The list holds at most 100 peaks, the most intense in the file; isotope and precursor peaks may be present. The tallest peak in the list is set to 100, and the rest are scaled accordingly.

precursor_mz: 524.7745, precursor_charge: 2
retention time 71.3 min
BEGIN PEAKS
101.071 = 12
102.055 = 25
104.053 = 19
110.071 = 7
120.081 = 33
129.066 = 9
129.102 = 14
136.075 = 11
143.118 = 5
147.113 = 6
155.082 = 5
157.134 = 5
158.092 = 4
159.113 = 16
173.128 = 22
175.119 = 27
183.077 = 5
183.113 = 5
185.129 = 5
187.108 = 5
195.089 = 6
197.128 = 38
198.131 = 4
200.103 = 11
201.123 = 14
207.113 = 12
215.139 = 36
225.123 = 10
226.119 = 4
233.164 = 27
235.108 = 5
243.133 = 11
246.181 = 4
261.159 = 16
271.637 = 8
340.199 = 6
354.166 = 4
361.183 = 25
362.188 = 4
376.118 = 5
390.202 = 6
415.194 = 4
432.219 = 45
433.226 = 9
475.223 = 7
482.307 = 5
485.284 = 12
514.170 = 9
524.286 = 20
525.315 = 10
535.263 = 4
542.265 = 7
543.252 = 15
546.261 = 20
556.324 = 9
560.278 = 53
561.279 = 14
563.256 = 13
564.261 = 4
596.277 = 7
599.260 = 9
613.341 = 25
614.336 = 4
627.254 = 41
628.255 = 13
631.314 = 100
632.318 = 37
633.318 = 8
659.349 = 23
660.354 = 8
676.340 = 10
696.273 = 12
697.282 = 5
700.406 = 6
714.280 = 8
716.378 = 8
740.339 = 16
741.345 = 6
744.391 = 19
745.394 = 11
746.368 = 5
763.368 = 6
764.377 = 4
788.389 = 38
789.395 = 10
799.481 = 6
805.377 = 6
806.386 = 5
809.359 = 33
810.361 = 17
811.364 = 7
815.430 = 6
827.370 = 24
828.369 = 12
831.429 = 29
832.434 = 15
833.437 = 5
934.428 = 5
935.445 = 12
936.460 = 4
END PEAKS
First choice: LFELAENGR
Reliability: secure
Lower-ranked matches: none
PTMs: none
Chemical formula: C46H73N13O15
Precursor mass error: -0.4 ppm
Matched intensity: 18%
Bonds covered: 5 of 8
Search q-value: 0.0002
Residues whose order the peaks leave open: L1-F2, E6-G8
Labelled peaks: 175.119 -> y1, 475.223 -> y4, 546.261 -> y5, 659.349 -> y6, 788.389 -> y7, 261.159 -> b2, 390.202 -> b3, 158.092 -> y1-NH3, 233.164 -> a2, 102.055 -> imm(E), 120.081 -> imm(F), 660.354 -> y6 M+1, 789.395 -> y7 M+1
Probably mixed in: GHM[Oxidation]DGLLSIAQAGER [z=3] - 195.089 -> b2, 361.183 -> y3, 432.219 -> y4, 514.170 -> b5, 560.278 -> y5, 627.254 -> b6, 631.314 -> y6, 740.339 -> b7, 827.370 -> b8, 831.429 -> y8

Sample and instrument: The protease used was trypsin. The measurements used Orbitrap Exploris 480 as the mass spectrometer and HCD for fragmentation.